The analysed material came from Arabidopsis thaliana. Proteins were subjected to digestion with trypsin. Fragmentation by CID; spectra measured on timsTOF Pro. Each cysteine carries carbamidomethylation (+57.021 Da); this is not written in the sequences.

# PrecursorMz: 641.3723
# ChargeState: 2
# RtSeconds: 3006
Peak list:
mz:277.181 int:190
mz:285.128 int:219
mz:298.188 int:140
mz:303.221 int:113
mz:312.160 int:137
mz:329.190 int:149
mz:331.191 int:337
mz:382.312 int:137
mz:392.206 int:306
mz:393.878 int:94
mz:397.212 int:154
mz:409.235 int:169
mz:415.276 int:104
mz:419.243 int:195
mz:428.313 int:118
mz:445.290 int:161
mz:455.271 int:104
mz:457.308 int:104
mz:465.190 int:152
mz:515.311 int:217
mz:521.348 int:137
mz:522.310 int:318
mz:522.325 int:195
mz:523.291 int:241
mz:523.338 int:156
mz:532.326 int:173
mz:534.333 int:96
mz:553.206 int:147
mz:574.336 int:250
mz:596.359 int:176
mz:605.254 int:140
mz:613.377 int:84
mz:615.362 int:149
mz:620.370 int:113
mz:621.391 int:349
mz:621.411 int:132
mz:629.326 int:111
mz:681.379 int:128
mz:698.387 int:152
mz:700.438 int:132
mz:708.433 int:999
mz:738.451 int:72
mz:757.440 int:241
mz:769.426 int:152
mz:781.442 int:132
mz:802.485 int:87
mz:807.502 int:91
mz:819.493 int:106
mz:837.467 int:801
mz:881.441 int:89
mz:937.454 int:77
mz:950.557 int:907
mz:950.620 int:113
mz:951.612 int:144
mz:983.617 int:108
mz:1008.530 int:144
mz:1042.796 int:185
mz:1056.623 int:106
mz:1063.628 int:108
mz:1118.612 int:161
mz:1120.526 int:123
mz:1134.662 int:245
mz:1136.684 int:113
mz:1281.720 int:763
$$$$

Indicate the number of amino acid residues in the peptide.
Length: 11 residues.

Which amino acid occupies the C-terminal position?
Arginine, R.

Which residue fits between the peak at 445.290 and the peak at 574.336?
The gap amounts to 129.046; the matching residue is glutamate (E) at residue mass 129.043.

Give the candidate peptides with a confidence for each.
{"FAILESVLPHR": "firm, 99%"}

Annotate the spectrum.
409.24  y_3 +PHR
522.31  y_4 +L
621.39  y_5 +V
708.43  y_6 +S
837.47  y_7 +E
419.24  y_7^2
950.56  y_8 +L
1063.63  y_9 +I
532.33  y_9^2
1134.66  y_10 +A
445.29  b_4
574.34  b_5 +E
392.21  y_3-17

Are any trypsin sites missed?
None present.

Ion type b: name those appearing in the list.
b4 and b5.

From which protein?
Transducin/WD40 repeat-like superfamily protein (TWD40-2, F4KIH8), residues 531 to 541 (other genes whose proteins hold it: 6).

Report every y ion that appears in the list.
y3, y4, y5, y6, y7, y8, y9 and y10.